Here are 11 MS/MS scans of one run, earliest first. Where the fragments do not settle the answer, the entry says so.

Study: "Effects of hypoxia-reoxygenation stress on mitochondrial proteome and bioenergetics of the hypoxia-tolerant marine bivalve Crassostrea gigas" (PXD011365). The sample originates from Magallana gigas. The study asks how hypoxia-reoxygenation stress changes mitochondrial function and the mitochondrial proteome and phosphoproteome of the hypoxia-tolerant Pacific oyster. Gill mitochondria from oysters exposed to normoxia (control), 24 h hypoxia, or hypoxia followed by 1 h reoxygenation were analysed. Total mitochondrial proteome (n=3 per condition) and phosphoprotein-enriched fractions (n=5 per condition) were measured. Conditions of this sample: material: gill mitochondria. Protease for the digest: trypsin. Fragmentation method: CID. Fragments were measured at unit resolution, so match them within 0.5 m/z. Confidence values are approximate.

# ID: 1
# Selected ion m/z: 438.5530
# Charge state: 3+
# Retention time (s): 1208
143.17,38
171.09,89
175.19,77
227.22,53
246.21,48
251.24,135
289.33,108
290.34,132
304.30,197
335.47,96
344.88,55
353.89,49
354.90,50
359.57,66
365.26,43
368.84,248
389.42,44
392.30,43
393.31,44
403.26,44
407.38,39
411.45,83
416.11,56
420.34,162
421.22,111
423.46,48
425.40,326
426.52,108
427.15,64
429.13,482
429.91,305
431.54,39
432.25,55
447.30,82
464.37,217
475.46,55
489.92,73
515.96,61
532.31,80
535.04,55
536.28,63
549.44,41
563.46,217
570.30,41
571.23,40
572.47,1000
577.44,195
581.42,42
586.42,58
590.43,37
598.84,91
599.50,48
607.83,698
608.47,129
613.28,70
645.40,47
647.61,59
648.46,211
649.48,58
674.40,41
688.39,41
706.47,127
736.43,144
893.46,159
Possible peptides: {"SREYAEIETSK at M+1": 0.99}
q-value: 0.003; Order not fixed by the main ion series: S1-Y4, T9-K11
Annotation: 227.22 (b2-NH3) | 289.33 (y5++) | 304.30 (b5++) | 353.89 (y6++) | 368.84 (b6++) | 389.42 (y7++) | 425.40 (b7++) | 447.30 (y4-NH3) | 464.37 (y4) | 489.92 (b8++) | 536.28 (b4) | 577.44 (y5) | 706.47 (y6) | 736.43 (b6)

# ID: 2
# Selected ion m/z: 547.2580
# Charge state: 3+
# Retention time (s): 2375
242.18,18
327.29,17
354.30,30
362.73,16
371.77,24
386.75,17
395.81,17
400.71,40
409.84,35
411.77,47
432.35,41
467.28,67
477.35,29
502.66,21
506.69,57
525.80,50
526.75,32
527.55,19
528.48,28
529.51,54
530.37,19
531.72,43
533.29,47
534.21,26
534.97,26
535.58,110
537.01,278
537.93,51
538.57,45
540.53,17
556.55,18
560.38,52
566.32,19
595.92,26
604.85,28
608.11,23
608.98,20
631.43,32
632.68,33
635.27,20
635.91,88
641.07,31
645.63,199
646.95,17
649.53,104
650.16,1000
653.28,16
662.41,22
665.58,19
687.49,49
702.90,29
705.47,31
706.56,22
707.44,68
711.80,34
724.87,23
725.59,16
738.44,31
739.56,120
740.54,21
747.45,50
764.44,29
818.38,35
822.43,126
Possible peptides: {"KVAEN[Deamidated]GSMDFQDVAK": 0.90}
Precursor mass error: -2.3 ppm; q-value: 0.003; Order not fixed by the main ion series: K1-S7, D12-K15
Annotation: 409.84 (b8++) | 411.77 (y7++) | 432.35 (y4) | 467.28 (b9++) | 477.35 (y8++) | 560.38 (y5) | 604.85 (b11++) | 687.49 (b7) | 707.44 (y6) | 818.38 (b8) | 822.43 (y7)

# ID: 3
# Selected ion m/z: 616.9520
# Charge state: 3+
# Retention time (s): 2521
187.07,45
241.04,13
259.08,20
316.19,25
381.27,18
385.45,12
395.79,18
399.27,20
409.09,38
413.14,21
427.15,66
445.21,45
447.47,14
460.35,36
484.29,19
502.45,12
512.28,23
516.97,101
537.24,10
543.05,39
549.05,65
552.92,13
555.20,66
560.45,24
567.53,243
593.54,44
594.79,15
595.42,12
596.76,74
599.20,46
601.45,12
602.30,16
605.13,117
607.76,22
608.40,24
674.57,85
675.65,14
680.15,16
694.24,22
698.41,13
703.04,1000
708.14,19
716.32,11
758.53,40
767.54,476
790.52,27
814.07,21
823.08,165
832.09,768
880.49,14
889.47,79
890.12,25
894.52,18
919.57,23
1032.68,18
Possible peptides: {"ADEEGDVTLEDDIGKSR": 0.99}
Precursor mass error: -2.3 ppm; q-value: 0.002; Termini: one end was not made by the enzyme; Order not fixed by the main ion series: D6-V7, I13-R17
Annotation: 187.07 (b2) | 316.19 (b3) | 427.15 (b4-H2O) | 445.21 (b4) | 460.35 (y8++) | 516.97 (y9++) | 560.45 (y5) | 567.53 (y10++) | 599.20 (b6-H2O) | 674.57 (y12++) | 703.04 (y13++) | 758.53 (y14-H2O++) | 767.54 (y14++) | 790.52 (y7) | 823.08 (y15-H2O++) | 832.09 (y15++) | 889.47 (y16++) | 919.57 (y8)

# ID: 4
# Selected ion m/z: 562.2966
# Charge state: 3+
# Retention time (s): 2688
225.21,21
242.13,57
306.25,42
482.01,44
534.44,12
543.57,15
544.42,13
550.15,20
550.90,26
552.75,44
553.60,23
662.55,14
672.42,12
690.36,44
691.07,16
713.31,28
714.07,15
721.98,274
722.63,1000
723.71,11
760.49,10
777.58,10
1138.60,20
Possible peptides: {"IQPINVDKN[Deamidated]GAIDMR": 0.80}
Annotation: 225.21 (b2-NH3) | 242.13 (b2) | 306.25 (y2) | 482.01 (y13+++) | 534.44 (y4) | 690.36 (b13++) | 722.63 (y13++) | 777.58 (y7)

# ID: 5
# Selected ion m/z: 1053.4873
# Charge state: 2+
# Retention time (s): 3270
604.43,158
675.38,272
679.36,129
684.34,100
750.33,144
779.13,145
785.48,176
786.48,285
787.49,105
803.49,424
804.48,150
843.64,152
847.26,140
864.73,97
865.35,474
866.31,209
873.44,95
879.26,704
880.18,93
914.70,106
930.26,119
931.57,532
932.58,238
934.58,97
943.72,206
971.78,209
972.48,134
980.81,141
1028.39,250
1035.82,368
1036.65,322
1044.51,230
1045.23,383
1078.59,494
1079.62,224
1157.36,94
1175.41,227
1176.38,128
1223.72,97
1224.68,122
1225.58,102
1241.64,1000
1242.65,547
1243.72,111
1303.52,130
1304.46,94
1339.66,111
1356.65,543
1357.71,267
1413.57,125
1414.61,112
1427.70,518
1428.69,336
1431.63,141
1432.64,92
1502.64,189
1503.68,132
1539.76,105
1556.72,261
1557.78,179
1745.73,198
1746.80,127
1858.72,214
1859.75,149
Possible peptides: {"YGEAEEAN[Deamidated]YFKQANELTK": 0.99}
Precursor mass error: +0.5 ppm; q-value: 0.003; Order not fixed by the main ion series: Y1-G2, N14-E15, T17-K18
Annotation: 604.43 (y5) | 675.38 (y6) | 750.33 (b7) | 779.13 (y13++) | 785.48 (y7-H2O) | 786.48 (y7-NH3) | 787.49 (y7-NH3 iso1) | 803.49 (y7) | 804.48 (y7 iso1) | 843.64 (y14++) | 847.26 (b8-H2O) | 865.35 (b8) | 866.31 (b8 iso1) | 873.44 (b15++) | 879.26 (y15++) | 931.57 (y8) | 932.58 (y8 iso1) | 943.72 (y16++) | 1028.39 (b9) | 1044.51 (parent-H2O++) | 1078.59 (y9) | 1079.62 (y9 iso1) | 1157.36 (b10-H2O) | 1175.41 (b10) | 1176.38 (b10 iso1) | 1241.64 (y10) | 1242.65 (y10 iso1) | 1303.52 (b11) | 1304.46 (b11 iso1) | 1339.66 (y11-NH3) | 1356.65 (y11) | 1357.71 (y11 iso1) | 1413.57 (b12-H2O) | 1427.70 (y12) | 1428.69 (y12 iso1) | 1431.63 (b12) | 1432.64 (b12 iso1) | 1502.64 (b13) | 1503.68 (b13 iso1) | 1539.76 (y13-NH3) | 1556.72 (y13) | 1557.78 (y13 iso1) | 1745.73 (b15) | 1746.80 (b15 iso1) | 1858.72 (b16) | 1859.75 (b16 iso1)

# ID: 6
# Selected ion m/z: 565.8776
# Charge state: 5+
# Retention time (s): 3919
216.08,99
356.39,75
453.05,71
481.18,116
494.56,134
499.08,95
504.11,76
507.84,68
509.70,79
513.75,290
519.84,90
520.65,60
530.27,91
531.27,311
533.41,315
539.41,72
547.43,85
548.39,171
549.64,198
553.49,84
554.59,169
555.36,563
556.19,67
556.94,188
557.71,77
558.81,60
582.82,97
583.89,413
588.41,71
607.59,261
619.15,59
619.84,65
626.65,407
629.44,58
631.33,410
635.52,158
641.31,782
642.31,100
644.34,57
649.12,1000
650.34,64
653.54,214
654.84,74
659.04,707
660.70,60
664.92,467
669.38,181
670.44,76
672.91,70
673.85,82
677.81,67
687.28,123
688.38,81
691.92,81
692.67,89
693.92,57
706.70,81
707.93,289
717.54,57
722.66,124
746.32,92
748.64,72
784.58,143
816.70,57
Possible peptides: no confident match

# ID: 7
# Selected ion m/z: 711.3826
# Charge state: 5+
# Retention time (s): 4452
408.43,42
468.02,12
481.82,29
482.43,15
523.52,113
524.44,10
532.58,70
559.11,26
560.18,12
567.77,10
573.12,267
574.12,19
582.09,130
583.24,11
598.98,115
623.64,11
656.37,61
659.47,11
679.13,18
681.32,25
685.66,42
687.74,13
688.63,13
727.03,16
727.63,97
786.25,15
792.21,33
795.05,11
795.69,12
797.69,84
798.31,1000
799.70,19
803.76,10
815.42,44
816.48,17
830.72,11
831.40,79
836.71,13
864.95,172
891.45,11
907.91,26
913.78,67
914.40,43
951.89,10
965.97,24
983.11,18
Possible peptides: {"DGHHIVGVFTVPDVN[Deamidated]GKPDPLALAAAKDNIPVFK": 0.50}
Annotation: 408.43 (b8++) | 481.82 (b9++) | 523.52 (b10-H2O++ or y15+++) | 582.09 (b11++) | 913.78 (y26+++)

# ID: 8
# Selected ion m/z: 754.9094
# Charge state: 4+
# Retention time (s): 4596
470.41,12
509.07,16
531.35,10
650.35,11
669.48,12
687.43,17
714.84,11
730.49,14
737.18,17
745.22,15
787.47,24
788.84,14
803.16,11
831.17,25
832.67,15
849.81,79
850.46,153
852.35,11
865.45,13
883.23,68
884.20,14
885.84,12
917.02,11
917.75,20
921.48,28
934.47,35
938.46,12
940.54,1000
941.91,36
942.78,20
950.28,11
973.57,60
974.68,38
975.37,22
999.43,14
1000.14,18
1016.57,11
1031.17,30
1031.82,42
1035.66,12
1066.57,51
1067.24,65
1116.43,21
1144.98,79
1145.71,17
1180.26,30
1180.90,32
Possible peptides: {"NTVSEASVTVKGLDYVVLTVMVNQGVHR at M+1": 0.35}
Annotation: 850.46 (b24+++) | 934.47 (y26+++) | 940.54 (y8) | 1116.43 (b11)

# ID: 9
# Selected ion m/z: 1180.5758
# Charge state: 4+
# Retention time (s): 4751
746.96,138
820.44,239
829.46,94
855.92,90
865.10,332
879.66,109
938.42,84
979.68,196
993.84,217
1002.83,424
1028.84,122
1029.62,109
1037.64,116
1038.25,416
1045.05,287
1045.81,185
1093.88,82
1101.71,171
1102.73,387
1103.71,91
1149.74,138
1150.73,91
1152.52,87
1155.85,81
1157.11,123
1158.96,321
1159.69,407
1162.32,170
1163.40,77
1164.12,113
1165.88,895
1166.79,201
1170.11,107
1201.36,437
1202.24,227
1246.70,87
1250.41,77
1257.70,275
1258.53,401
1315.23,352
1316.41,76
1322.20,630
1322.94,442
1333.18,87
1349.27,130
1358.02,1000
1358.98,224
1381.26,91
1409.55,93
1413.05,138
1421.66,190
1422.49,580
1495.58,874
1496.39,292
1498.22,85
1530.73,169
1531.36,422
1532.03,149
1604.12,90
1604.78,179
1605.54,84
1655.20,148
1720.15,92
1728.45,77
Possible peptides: {"PEPEHM[Oxidation]EEGEVETFAFQAEIAQLMSLIINTFYSNKEIFLR at M+2": 0.80}
Annotation: 829.46 (b14++) | 865.10 (b15++) | 879.66 (y14++) | 938.42 (b16++) | 979.68 (y16++) | 1002.83 (b17++) | 1038.25 (b18++) | 1045.05 (y17++) | 1101.71 (y18++) | 1102.73 (b19++) | 1152.52 (y9-NH3) | 1158.96 (b20++) | 1165.88 (y19++) | 1201.36 (y20++) | 1250.41 (b22-NH3++) | 1257.70 (y21++) | 1258.53 (b22++) | 1315.23 (b23++) | 1322.20 (y22++) | 1358.02 (y23++) | 1409.55 (b12) | 1421.66 (y24++) | 1495.58 (y25++) | 1530.73 (y26++) | 1532.03 (y12) | 1604.78 (y27++) | 1655.20 (y28++) | 1728.45 (b15)

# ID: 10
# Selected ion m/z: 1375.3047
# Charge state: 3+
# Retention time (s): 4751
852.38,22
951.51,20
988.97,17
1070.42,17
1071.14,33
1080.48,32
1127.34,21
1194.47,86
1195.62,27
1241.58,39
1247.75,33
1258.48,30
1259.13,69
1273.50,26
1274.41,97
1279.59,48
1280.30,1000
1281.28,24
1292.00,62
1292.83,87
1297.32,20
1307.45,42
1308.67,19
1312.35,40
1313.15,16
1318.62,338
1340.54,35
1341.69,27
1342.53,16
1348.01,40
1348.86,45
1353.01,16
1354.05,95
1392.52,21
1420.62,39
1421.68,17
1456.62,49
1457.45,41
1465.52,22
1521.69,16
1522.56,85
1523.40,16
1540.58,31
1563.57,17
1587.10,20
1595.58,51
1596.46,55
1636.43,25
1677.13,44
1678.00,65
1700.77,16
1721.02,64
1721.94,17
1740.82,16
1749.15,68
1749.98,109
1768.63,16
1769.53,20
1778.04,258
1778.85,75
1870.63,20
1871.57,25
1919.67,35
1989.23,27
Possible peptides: {"VADPWGGSYM[Oxidation]MESLTNDIYDEALKLINEVEEMGGMAK at M+1": 0.50, "VADPWGGSYMM[Oxidation]ESLTNDIYDEALKLINEVEEMGGMAK at M+1": 0.35}
The site of the modification is ambiguous.
Taxon: Magallana gigas
Annotation (first sequence): 852.38 (y8) | 1127.34 (y20++) | 1194.47 (y11) | 1195.62 (y11 iso1) | 1247.75 (y33+++) | 1274.41 (y34-NH3+++ or y34-H2O+++) | 1280.30 (y34+++) | 1307.45 (y12) | 1318.62 (y35+++) | 1340.54 (b12) | 1341.69 (b12 iso1) | 1348.86 (y24++) | 1392.52 (y25++) | 1420.62 (y13) | 1421.68 (y13 iso1) | 1465.52 (b26++) | 1540.58 (b14) | 1636.43 (b29++) | 1721.02 (y30++) | 1778.04 (y32++) | 1919.67 (y34++) | 1989.23 (b36++)

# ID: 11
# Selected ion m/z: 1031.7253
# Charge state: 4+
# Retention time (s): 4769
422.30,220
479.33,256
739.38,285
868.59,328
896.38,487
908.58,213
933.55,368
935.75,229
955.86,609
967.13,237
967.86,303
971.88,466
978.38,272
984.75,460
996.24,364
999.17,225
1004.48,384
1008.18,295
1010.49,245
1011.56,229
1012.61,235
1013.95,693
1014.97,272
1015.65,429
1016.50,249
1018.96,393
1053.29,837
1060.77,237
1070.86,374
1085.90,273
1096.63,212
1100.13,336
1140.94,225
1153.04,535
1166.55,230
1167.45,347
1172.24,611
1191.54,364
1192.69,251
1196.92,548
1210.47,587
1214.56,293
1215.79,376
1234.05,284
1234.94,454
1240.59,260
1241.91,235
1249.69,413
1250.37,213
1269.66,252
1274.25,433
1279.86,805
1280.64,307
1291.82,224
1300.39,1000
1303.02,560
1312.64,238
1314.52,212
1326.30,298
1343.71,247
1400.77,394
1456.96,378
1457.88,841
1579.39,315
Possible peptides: {"VADPWGGSYMMESLTNDIYDEALKLINEVEEMGGM[Oxidation]AK at M+1": 0.70, "VADPWGGSYMMESLTN[Deamidated]DIYDEALKLINEVEEMGGM[Oxidation]AK": 0.10, "VADPWGGSYMMESLTNDIYDEALKLINEVEEM[Oxidation]GGMAK at M+1": 0.10}
Taxon: Magallana gigas
Annotation (first sequence): 422.30 (y4) | 479.33 (y5) | 739.38 (y7) | 868.59 (y8) | 933.55 (b9) | 984.75 (b18++) | 1096.63 (y10) | 1166.55 (y31+++) | 1210.47 (y11) | 1214.56 (b22-H2O++) | 1240.59 (y22-H2O++) | 1249.69 (y22++) | 1300.39 (y23++)